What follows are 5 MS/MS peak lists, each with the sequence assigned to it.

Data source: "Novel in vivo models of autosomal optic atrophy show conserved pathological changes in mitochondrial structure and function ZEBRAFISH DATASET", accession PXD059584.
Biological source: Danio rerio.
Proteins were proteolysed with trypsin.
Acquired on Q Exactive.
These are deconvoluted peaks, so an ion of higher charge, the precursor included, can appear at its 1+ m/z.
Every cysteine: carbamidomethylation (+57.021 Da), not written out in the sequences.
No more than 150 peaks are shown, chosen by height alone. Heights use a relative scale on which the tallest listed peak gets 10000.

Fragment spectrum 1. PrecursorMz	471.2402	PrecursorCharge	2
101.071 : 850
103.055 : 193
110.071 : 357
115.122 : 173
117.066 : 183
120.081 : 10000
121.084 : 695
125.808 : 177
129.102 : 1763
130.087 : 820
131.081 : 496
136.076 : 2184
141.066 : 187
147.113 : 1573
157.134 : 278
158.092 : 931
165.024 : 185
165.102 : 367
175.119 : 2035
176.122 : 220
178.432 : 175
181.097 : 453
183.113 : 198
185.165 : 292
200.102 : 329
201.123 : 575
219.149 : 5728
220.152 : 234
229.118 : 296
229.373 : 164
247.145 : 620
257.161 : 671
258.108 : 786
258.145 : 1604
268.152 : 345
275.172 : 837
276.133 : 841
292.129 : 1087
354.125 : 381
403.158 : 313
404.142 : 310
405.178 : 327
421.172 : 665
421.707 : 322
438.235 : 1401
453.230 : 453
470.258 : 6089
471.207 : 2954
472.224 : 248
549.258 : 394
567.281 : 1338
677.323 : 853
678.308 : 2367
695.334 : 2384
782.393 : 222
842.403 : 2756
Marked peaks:
147.113,y1+
275.172,y2+
438.235,y3+
567.281,y4+
695.334,y5+
842.403,y6+
421.707,y6++
247.145,b2+
129.102,y1-H2O+
130.087,y1-NH3+
257.161,y2-H2O+
258.145,y2-NH3+
677.323,y5-H2O+
678.308,y5-NH3+
219.149,a2+
258.108,int QE
276.133,int FQ
292.129,int YQ
405.178,int FQE
421.172,int QEY
101.071,imm Q
120.081,imm F
136.076,imm Y
121.084,imm F M+1
220.152,a2+ M+1
Possible identities:
  VFQEYQK | 0.99
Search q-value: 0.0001
Order taken from the database: none

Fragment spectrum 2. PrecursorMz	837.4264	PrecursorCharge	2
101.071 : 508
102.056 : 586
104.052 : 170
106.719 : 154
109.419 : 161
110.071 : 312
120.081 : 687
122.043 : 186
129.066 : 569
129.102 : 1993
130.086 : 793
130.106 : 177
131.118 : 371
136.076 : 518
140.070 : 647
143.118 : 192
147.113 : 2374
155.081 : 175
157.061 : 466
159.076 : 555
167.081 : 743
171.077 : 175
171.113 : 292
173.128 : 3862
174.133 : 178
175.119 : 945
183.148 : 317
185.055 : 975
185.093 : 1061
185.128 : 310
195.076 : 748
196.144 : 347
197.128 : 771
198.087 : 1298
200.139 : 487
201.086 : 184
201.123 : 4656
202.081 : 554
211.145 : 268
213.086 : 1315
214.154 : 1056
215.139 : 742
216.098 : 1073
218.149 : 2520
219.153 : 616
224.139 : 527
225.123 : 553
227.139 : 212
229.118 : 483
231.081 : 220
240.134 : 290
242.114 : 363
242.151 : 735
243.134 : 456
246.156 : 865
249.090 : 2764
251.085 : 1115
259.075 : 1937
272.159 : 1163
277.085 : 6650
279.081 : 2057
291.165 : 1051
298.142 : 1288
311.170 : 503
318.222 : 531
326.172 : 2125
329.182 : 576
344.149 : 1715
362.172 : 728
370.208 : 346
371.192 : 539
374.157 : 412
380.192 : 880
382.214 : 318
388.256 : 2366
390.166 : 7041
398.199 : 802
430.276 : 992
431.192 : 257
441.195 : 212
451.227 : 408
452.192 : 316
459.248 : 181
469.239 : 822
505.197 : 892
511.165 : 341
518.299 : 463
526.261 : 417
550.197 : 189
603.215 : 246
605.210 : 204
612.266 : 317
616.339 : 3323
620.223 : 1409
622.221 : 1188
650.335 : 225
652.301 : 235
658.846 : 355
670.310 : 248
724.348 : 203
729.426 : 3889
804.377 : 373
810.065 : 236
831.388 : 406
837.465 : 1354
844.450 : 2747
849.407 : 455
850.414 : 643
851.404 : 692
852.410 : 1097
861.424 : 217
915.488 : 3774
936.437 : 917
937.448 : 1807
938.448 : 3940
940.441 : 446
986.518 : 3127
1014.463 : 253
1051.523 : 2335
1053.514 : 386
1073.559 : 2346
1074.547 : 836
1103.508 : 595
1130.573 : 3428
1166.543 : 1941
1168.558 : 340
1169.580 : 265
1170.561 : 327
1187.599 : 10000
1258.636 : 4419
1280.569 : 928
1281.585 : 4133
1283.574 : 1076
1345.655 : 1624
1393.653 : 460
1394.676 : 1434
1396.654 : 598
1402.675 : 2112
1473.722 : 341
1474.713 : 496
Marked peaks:
175.119,y1+
246.156,y2+
430.276,y4+
616.339,y6+
729.426,y7+
844.450,y8+
915.488,y9+
986.518,y10+
1073.559,y11+
1130.573,y12+
1187.599,y13+
1258.636,y14+
1345.655,y15+
1402.675,y16+
1473.722,y17+
201.123,b2+
272.159,b3+
329.182,b4+
1169.580,y13-H2O+
1170.561,y13-NH3+
311.170,b4-H2O+
398.199,b5-H2O+
469.239,b6-H2O+
526.261,b7-H2O+
670.310,b9-H2O+
173.128,a2+
198.087,int AGS-H2O
202.081,int GGS
216.098,int AGS
242.151,int LAG
371.192,int AADI
102.056,imm E
174.133,a2+ M+1
1474.713,y17+ M+1
Possible identities:
  SLAGSAGGSAADIGELAAR | 0.99
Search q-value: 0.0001
Order taken from the database: S1-L2, G14-E15, L16-A17

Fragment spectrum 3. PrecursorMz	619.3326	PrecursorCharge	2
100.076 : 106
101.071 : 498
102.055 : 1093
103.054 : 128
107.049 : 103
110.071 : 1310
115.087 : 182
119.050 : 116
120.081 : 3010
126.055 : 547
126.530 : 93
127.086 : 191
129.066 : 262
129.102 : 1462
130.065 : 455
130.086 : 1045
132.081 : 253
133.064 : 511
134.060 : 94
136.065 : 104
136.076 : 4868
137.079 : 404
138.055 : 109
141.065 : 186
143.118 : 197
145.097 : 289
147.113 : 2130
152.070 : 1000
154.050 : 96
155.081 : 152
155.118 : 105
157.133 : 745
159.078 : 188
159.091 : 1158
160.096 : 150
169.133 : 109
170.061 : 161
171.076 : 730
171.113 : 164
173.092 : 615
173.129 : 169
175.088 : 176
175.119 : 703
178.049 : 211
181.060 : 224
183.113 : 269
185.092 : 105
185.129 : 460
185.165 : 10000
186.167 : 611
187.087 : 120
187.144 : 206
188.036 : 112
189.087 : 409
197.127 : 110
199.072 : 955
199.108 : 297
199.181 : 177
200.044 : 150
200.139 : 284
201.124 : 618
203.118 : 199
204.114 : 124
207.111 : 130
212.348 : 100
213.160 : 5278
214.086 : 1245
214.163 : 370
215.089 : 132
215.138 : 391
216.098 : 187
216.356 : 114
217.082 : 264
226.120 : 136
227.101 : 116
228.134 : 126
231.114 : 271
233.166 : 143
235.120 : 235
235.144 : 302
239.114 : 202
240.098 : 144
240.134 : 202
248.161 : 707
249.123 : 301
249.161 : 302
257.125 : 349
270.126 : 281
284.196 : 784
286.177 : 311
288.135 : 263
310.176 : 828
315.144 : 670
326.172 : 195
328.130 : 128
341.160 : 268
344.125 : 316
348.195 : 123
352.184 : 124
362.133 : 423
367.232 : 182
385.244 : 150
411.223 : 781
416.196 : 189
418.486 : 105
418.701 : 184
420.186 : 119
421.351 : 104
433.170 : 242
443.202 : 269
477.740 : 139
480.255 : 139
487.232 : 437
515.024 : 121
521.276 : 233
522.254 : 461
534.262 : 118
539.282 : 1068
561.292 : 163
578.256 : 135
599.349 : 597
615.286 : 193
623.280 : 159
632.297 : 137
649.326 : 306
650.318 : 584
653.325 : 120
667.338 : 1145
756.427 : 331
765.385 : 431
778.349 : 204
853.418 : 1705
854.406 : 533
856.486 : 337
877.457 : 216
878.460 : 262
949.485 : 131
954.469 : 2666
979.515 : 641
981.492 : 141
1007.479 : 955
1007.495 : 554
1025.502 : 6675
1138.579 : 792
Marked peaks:
147.113,y1+
248.161,y2+
411.223,y3+
539.282,y4+
667.338,y5+
853.418,y6+
954.469,y7+
477.740,y7++
1025.502,y8+
1138.579,y9+
213.160,b2+
284.196,b3+
385.244,b4+
129.102,y1-H2O+
130.086,y1-NH3+
521.276,y4-H2O+
522.254,y4-NH3+
649.326,y5-H2O+
650.318,y5-NH3+
418.701,y6-NH3++
1007.495,y8-H2O+
367.232,b4-H2O+
185.165,a2+
145.097,int AT-CO
155.081,int AT-H2O
157.133,int LA-CO
173.092,int AT
185.129,int LA
257.125,int QQ
270.126,int TW-H2O
286.177,int LAT
288.135,int TW
315.144,int WQ
420.186,int QQY
443.202,int WQQ
487.232,int ATWQ
101.071,imm Q
136.076,imm Y
159.091,imm W
137.079,imm Y M+1
160.096,imm W M+1
186.167,a2+ M+1
214.163,b2+ M+1
Possible identities:
  VLATWQQYTK | 0.99
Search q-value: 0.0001
Order taken from the database: none

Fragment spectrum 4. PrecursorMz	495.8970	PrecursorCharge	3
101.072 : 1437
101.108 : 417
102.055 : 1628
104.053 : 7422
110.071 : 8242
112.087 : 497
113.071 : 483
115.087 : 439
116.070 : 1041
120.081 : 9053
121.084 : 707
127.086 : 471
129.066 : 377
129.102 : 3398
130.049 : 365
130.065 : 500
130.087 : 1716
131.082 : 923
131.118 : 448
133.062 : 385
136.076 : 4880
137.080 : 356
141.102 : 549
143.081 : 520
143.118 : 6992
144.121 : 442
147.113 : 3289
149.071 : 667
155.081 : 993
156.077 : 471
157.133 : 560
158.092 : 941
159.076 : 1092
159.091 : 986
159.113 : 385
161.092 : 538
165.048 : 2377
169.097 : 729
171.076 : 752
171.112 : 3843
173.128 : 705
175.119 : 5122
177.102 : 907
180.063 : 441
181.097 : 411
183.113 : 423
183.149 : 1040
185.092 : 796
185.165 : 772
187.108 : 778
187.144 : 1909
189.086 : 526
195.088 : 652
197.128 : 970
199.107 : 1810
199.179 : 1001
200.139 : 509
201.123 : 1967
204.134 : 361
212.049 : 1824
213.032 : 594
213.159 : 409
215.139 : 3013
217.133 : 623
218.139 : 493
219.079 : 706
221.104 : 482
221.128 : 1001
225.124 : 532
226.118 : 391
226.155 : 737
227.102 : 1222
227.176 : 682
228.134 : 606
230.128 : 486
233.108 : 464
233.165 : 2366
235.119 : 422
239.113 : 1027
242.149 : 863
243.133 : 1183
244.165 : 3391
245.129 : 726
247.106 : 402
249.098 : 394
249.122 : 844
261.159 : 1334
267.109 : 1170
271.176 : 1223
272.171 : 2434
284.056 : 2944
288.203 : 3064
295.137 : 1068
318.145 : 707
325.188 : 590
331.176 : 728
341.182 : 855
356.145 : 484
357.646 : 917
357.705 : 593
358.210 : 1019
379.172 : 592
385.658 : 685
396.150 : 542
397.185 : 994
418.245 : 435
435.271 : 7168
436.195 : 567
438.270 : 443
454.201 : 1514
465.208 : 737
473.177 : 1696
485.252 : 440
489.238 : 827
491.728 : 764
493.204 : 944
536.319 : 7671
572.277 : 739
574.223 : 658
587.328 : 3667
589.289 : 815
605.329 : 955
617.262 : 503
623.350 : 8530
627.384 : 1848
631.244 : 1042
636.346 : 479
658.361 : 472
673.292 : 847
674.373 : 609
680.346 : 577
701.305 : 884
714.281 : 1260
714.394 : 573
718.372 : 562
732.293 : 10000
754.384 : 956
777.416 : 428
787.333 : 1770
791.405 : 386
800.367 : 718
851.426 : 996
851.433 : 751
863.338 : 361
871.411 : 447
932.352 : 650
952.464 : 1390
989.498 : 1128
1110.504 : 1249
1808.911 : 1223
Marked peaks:
175.119,y1+
288.203,y2+
435.271,y3+
536.319,y4+
623.350,y5+
754.384,y6+
159.076,b2+
397.185,b4+
454.201,b5+
617.262,b6+
732.293,b7+
863.338,b8+
158.092,y1-NH3+
271.176,y2-NH3+
418.245,y3-NH3+
379.172,b4-H2O+
436.195,b5-H2O+
714.281,b7-H2O+
357.646,b7-H2O++
932.352,b9-H2O+
131.082,a2+
161.092,int ST-CO
171.076,int ST-H2O
189.086,int ST
195.088,int HG
219.079,int MS
221.104,int TH-H2O
221.128,int TF-CO
233.165,int FI-CO
239.113,int TH
249.122,int TF
261.159,int FI
473.177,int HGYD
104.053,imm M
110.071,imm H
112.087,imm R-NH3
120.081,imm F
136.076,imm Y
121.084,imm F M+1
137.080,imm Y M+1
Possible identities:
  TGTHGYDMSTFIR | 0.99
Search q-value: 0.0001
Order taken from the database: T1-G2, T3-H4

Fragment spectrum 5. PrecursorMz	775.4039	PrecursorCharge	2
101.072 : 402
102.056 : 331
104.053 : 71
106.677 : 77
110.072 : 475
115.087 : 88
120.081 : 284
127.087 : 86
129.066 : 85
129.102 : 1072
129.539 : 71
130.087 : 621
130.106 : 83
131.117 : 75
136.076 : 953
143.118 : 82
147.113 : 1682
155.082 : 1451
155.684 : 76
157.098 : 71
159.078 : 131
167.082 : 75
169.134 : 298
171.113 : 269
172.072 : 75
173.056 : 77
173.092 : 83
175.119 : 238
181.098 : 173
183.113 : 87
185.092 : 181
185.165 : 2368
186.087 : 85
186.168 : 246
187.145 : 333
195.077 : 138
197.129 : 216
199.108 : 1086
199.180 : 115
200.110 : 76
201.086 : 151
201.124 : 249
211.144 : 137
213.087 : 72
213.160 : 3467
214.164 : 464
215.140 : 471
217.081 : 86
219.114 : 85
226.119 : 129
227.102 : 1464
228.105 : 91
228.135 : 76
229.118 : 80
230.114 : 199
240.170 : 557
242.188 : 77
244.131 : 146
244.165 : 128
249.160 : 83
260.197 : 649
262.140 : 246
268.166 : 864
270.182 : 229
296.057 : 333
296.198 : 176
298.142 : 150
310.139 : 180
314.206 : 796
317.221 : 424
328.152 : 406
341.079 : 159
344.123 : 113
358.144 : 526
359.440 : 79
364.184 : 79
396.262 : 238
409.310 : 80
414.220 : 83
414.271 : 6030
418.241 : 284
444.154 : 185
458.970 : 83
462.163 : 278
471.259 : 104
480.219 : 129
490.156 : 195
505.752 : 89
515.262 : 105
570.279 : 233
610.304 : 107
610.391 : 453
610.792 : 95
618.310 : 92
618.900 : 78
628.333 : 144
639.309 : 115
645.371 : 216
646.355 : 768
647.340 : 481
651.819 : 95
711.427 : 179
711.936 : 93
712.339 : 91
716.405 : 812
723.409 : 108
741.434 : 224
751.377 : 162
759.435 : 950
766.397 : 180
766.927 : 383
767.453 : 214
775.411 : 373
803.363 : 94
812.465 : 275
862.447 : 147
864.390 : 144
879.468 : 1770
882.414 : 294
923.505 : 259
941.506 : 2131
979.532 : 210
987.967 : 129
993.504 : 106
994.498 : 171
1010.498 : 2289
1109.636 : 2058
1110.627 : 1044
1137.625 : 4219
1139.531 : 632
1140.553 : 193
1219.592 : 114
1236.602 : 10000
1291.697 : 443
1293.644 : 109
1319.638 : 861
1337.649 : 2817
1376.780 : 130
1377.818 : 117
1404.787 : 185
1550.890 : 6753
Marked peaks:
147.113,y1+
262.140,y2+
418.241,y3+
645.371,y5+
716.405,y6+
879.468,y7+
570.279,y9++
1236.602,y10+
1337.649,y11+
213.160,b2+
314.206,b3+
129.102,y1-H2O+
130.087,y1-NH3+
244.131,y2-H2O+
862.447,y7-NH3+
1319.638,y11-H2O+
296.198,b3-H2O+
185.165,a2+
766.397,prec-H2O++
171.113,int TP-CO
181.098,int TP-H2O
186.087,int AN
187.145,int LT-CO
197.129,int LT-H2O
199.108,int TP
215.140,int LT
227.102,int PE
228.135,int NL
310.139,int TPE-H2O
328.152,int TPE
358.144,int PEM
102.056,imm E
104.053,imm M
136.076,imm Y
130.106,y1-H2O+ M+1
186.168,a2+ M+1
200.110,int TP M+1
214.164,b2+ M+1
228.105,int PE M+1
Possible identities:
  VLTPEMYANLRDK | 0.99
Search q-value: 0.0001
Order taken from the database: V1-L2, E5-M6, N9-L10